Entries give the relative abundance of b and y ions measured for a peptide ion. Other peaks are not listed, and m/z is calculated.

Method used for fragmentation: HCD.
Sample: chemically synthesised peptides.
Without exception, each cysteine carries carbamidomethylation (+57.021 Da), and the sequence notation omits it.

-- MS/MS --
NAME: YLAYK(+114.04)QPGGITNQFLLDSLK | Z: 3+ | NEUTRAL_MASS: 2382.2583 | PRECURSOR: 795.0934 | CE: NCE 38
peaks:
(147.113,24) [y1], (260.197,12) [y2], (277.155,100) [b2], (347.229,38) [y3]
(348.192,39) [b3], (462.256,42) [y4], (511.255,5) [b4], (575.340,49) [y5]
(688.424,43) [y6], (753.393,9) [b5], (835.492,43) [y7], (881.452,9) [b6]
(963.551,14) [y8], (1077.594,18) [y9], (1092.547,5) [b9], (1178.642,24) [y10]
(1348.747,5) [y12], (1405.769,6) [y13], (1502.821,28) [y14]

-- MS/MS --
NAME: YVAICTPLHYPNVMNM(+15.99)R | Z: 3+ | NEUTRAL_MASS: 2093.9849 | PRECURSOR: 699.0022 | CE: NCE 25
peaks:
(175.119,1) [y1], (263.139,26) [b2], (334.176,16) [b3], (439.205,1) [y7(2+)]
(447.260,2) [b4], (520.736,1) [y8(2+)], (589.266,1) [y9(2+)], (694.334,11) [y11(2+)]
(744.858,11) [y12(2+)], (824.873,41) [y13(2+)], (877.402,9) [y7], (881.415,21) [y14(2+)]
(916.934,100) [y15(2+)], (966.468,5) [y16(2+)], (1040.465,4) [y8], (1177.524,1) [y9]
(1387.661,2) [y11]

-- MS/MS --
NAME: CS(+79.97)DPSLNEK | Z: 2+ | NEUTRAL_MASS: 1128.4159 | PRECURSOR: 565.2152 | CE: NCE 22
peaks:
(147.113,16) [y1], (276.155,19) [y2], (328.036,12) [b2], (344.187,19) [y6(2+)]
(390.198,39) [y3], (443.063,35) [b3], (503.282,11) [y4], (590.314,18) [y5]
(627.148,3) [b5], (687.367,100) [y6], (740.232,5) [b6], (802.394,23) [y7]
(854.275,9) [b7], (969.392,7) [y8], (983.318,4) [b8]

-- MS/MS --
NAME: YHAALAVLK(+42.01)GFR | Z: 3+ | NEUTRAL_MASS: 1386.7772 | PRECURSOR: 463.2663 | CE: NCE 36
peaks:
(175.119,24) [y1], (275.161,7) [y4(2+)], (301.130,36) [b2], (322.187,8) [y2]
(331.703,6) [y5(2+)], (372.167,33) [b3], (379.209,86) [y3], (443.204,28) [b4]
(549.314,100) [y4], (556.288,35) [b5], (627.325,63) [b6], (662.398,83) [y5]
(726.393,21) [b7], (761.467,12) [y6], (832.504,3) [y7], (839.477,3) [b8]

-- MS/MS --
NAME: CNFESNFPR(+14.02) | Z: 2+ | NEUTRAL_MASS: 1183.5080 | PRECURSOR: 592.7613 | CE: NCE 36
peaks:
(189.135,15) [y1], (275.081,66) [b2], (286.187,40) [y2], (422.149,20) [b3]
(433.256,18) [y3], (547.299,21) [y4], (551.192,1) [b4], (634.331,100) [y5]
(763.373,65) [y6], (910.442,63) [y7], (1024.485,12) [y8]

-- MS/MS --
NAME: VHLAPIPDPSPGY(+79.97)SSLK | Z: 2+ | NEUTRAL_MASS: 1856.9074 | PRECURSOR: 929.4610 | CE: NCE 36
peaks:
(147.113,5) [y1], (237.135,100) [b2], (347.229,2) [y3], (350.219,87) [b3]
(421.256,27) [b4], (434.261,4) [y4], (508.228,1) [y9(2+)], (518.309,3) [b5]
(614.268,1) [y11(2+)], (631.393,6) [b6], (677.291,2) [y5], (734.312,3) [y6]
(831.365,45) [y7], (843.472,3) [b8], (918.397,5) [y8], (1015.450,60) [y9]
(1227.529,19) [y11], (1437.666,5) [y13]

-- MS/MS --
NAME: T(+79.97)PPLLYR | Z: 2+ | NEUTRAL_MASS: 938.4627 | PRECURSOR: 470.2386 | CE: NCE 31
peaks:
(175.119,6) [y1], (331.205,11) [y5(2+)], (338.182,3) [y2], (379.732,28) [y6(2+)]
(451.266,9) [y3], (564.350,32) [y4], (661.403,100) [y5], (758.456,13) [y6]

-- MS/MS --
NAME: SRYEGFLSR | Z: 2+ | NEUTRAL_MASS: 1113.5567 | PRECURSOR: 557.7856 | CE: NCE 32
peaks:
(175.119,100) [y1], (244.140,27) [b2], (262.151,18) [y2], (375.235,9) [y3]
(427.214,3) [b7(2+)], (470.730,4) [b8(2+)], (514.270,8) [y8(2+)], (522.303,17) [y4]
(536.246,24) [b4], (579.325,61) [y5], (593.268,11) [b5], (708.367,33) [y6]
(740.336,36) [b6], (853.420,25) [b7], (871.431,69) [y7], (940.452,16) [b8]

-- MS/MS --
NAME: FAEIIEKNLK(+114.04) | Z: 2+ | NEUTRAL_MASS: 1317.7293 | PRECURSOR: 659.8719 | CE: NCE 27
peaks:
(219.113,63) [b2], (261.156,76) [y1], (348.155,84) [b3], (374.240,28) [y2]
(461.239,39) [b4], (488.283,7) [y3], (550.819,14) [y8(2+)], (574.324,10) [b5]
(616.378,21) [y4], (745.420,70) [y5], (858.504,100) [y6], (945.504,12) [b8]
(971.588,49) [y7], (1058.588,27) [b9], (1100.631,23) [y8]

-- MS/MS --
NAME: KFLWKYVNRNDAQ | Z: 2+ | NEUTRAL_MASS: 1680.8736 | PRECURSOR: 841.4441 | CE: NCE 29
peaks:
(147.076,9) [y1], (218.114,2) [y2], (276.171,12) [b2], (389.255,25) [b3]
(554.281,7) [y9(2+)], (575.334,27) [b4], (603.284,5) [y5], (618.356,2) [b9(2+)]
(647.320,10) [y10(2+)], (675.378,3) [b10(2+)], (703.429,21) [b5], (703.862,22) [y11(2+)]
(717.327,23) [y6], (732.891,43) [b11(2+)], (768.410,37) [b12(2+)], (777.397,36) [y12(2+)]
(816.396,39) [y7], (866.492,9) [b6], (965.561,7) [b7], (979.459,100) [y8]
(1107.554,69) [y9], (1293.633,62) [y10], (1406.718,21) [y11], (1464.775,4) [b11]
(1535.812,3) [b12], (1553.786,8) [y12]

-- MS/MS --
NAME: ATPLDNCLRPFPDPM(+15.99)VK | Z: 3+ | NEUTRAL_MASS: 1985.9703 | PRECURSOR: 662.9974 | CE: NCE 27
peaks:
(147.113,11) [y1], (173.092,41) [b2], (490.269,100) [y4], (702.349,7) [y6]
(745.368,15) [y12(2+)], (802.882,41) [y13(2+)], (859.424,26) [y14(2+)], (907.950,59) [y15(2+)]
(946.470,7) [y8]

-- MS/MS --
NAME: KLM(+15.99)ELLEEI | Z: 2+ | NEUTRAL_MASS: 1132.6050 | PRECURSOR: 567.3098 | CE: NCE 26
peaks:
(132.102,59) [y1], (261.145,18) [y2], (316.178,3) [b5(2+)], (372.720,5) [b6(2+)]
(389.222,5) [b3], (390.187,7) [y3], (437.241,8) [b7(2+)], (501.762,5) [b8(2+)]
(518.264,5) [b4], (616.355,2) [y5], (631.348,34) [b5], (744.432,66) [b6]
(873.475,100) [b7], (1002.518,94) [b8]

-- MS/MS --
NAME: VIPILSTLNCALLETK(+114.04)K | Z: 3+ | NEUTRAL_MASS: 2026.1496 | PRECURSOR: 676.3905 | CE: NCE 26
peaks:
(147.113,1) [y1], (213.160,17) [b2], (366.716,3) [y5(2+)], (389.251,2) [y2]
(490.298,6) [y3], (538.792,2) [y8(2+)], (595.814,2) [y9(2+)], (619.341,15) [y4]
(652.356,1) [y10(2+)], (702.879,2) [y11(2+)], (732.425,19) [y5], (746.395,7) [y12(2+)]
(802.937,19) [y13(2+)], (845.509,11) [y6], (859.479,3) [y14(2+)], (908.006,100) [y15(2+)]
(916.546,3) [y7], (1076.577,2) [y8], (1190.620,3) [y9], (1491.784,1) [y12]

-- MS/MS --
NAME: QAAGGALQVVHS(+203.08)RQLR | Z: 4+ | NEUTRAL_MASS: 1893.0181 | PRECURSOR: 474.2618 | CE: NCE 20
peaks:
(200.103,8) [b2], (271.140,1) [b3], (399.895,1) [y8(3+)], (442.581,8) [y9(3+)]
(456.220,12) [b6], (480.276,17) [y10(3+)], (500.270,7) [y6(2+)], (503.955,12) [y11(3+)]
(522.962,40) [y12(3+)], (541.969,100) [y13(3+)], (549.804,24) [y7(2+)], (565.648,62) [y14(3+)]
(569.304,1) [b7], (589.327,9) [y15(3+)], (599.339,39) [y8(2+)], (663.368,34) [y9(2+)]
(697.363,2) [b8], (719.910,4) [y10(2+)], (812.450,5) [y13(2+)]